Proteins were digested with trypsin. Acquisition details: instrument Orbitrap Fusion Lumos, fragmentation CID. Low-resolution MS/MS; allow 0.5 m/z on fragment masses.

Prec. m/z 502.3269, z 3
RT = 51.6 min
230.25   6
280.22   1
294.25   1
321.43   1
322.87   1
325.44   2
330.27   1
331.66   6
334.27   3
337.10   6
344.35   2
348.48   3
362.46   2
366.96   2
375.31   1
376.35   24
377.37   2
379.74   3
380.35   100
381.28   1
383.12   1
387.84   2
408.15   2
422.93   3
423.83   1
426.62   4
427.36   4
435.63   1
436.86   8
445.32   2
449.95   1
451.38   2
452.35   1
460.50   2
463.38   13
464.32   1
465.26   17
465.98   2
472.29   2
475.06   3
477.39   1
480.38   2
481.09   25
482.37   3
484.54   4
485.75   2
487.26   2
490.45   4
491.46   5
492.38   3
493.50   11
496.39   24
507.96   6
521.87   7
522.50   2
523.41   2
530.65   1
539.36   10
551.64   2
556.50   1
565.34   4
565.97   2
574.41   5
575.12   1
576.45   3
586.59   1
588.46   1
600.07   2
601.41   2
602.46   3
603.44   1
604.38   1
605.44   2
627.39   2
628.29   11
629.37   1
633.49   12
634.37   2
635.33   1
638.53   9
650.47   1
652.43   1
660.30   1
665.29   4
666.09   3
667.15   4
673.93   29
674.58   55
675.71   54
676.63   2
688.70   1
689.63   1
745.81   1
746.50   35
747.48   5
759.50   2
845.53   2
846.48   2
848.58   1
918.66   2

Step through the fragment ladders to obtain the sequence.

Precursor m/z 502.3269, charge 3+, neutral mass 1503.959 Da.

From the C-terminus, the y series, with water plus one proton (19.018) as its origin:
y1 376.35: +357.33 = K(+229.16)
y2 463.38: +87.03 = S
y3 576.45: +113.07 = L/I
y4 633.49: +57.04 = G
y5 746.50: +113.01 = L/I
Remaining mass between the last y ion and MH+: 758.47 = residues left unassigned

Putting the steps together: [758.47 Da]LGLSK(tmt). This is not a full sequence. L = Leu or Ile.

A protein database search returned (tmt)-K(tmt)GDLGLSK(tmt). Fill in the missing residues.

- (tmt)-K(tmt)GD: calculated 758.469, observed 758.47
Peptide mass: 1503.959 Da (calculated).

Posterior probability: 99%
Peak annotations: {"b3^2": 380.35, "y5": 746.50, "precursor-18^3": 496.39, "y1": 376.35, "b5^2": 465.26, "y2": 463.38, "y4": 633.49, "b4^2": 436.86, "b6^2": 521.87, "y5+i": 747.48, "y3": 576.45, "b3": 759.50, "y4+i": 634.37, "y1+i": 377.37, "y2+i": 464.32}